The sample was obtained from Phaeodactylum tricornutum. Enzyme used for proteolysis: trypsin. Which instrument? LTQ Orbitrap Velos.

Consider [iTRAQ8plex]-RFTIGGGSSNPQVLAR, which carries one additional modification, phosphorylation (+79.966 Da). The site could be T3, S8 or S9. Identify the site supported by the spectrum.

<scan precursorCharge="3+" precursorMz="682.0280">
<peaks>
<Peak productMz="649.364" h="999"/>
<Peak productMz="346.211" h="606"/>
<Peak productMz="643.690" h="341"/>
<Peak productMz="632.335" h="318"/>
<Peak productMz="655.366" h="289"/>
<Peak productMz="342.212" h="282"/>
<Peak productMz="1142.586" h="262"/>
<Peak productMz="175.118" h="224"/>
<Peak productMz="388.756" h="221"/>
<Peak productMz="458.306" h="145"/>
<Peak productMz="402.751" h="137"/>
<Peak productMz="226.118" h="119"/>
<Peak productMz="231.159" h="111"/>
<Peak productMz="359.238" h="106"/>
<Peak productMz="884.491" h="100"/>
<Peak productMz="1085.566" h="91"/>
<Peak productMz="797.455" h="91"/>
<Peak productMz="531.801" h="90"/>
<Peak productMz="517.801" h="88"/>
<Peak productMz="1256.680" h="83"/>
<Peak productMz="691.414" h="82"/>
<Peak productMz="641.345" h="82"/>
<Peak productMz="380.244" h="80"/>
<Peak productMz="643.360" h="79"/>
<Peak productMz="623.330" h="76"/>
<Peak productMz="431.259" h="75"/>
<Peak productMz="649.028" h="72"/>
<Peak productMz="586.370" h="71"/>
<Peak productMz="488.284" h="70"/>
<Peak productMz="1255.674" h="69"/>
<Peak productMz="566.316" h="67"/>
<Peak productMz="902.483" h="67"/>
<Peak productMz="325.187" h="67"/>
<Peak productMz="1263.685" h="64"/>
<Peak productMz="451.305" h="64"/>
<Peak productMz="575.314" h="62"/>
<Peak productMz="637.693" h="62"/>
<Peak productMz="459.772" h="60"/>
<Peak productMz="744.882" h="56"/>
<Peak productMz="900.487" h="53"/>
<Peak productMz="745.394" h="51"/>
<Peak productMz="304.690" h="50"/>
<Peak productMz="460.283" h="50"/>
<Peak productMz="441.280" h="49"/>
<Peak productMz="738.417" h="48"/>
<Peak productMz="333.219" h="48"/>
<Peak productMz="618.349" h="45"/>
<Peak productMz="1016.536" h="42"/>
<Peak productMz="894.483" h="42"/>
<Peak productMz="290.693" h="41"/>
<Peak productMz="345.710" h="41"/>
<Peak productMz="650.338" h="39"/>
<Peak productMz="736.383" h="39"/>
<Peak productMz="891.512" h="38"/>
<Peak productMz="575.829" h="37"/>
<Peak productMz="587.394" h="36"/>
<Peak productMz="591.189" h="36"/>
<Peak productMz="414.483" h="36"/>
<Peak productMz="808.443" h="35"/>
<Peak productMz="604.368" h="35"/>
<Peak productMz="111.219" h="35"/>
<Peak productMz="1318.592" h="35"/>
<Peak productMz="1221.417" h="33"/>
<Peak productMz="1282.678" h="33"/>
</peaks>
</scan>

The modification is assigned to T3: [iTRAQ8plex]-RFT[Phospho]IGGGSSNPQVLAR. T3 accounts for b4 at 902.483, y11 at 1085.566 and y13 at 1255.674, which S8 cannot do. Agreement with y8 at 884.491, y11 at 1085.566 and y12 at 1142.586 is found for T3 but not for S9.

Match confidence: 99%
Annotation:
mz,ion
649.36,prec-H3PO4+++
346.21,b3-H3PO4++
632.34,b10-H3PO4++
342.21,y6++
1142.59,y12
175.12,y1
458.31,y4
402.75,b4-H3PO4++
226.12,int. PQ
231.16,b1++
359.24,y3
884.49,y8
1085.57,y11
797.46,y7
531.80,b8-H3PO4++
1256.68,y13 M+1
691.41,b3-H3PO4
431.26,b5-H3PO4++
586.37,y5
488.28,b7-H3PO4++
1255.67,y13
902.48,b4
325.19,int. PQV
575.31,b9-H3PO4++
459.77,b6-H3PO4++
304.69,b2++
441.28,y4-NH3